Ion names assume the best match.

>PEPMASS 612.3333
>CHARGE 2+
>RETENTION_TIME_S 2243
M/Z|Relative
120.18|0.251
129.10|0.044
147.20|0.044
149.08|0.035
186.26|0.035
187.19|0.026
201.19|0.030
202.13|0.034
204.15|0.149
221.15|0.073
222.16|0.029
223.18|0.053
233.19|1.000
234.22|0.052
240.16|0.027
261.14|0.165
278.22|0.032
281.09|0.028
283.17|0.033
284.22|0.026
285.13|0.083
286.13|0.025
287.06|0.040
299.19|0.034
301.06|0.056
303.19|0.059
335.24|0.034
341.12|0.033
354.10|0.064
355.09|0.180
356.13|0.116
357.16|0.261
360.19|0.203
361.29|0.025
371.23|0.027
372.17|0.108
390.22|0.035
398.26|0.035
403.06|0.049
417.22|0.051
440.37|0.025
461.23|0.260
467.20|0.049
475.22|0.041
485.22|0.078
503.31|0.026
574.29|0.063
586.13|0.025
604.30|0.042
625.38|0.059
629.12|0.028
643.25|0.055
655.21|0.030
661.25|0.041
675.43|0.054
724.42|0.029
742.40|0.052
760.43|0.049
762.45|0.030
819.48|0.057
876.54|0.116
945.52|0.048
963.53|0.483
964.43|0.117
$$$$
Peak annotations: {"y1-H2O": 129.10, "y1": 147.20, "y2": 204.15, "a2": 233.19, "b2": 261.14, "y3-H2O": 285.13, "y3": 303.19, "y4": 360.19, "y4 isotope": 361.29, "y5": 461.23, "y6": 574.29, "y7": 675.43, "y8": 762.45, "y9": 819.48, "y10": 876.54, "y11-H2O": 945.52, "y11": 963.53, "y11 isotope": 964.43}
Rank 1: FISGGSTITGVGK 99%
Mods: none
Formula: C54H90N14O18
Theoretical neutral mass: 1222.6558 Da
Share of listed intensity explained: 54%
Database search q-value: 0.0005
Taxon: Homo sapiens
Order not shown by the fragments: F1-I2

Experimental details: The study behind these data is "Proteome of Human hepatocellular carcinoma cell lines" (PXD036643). The sample comes from Homo sapiens. Recorded for this sample: run type: fraction series; strain: HCCLM3; material: cultured cells; health: hepatocellular carcinoma; medium: DMEM with 10% fetal bovine serum; extract: whole-cell lysate tryptic peptides, high-pH reversed-phase fractionated; fraction: 6. Protease used: trypsin. Mass spectrometer: Q Exactive HF. Fragmentation method: HCD. Fragment m/z values are accurate only to about 0.5.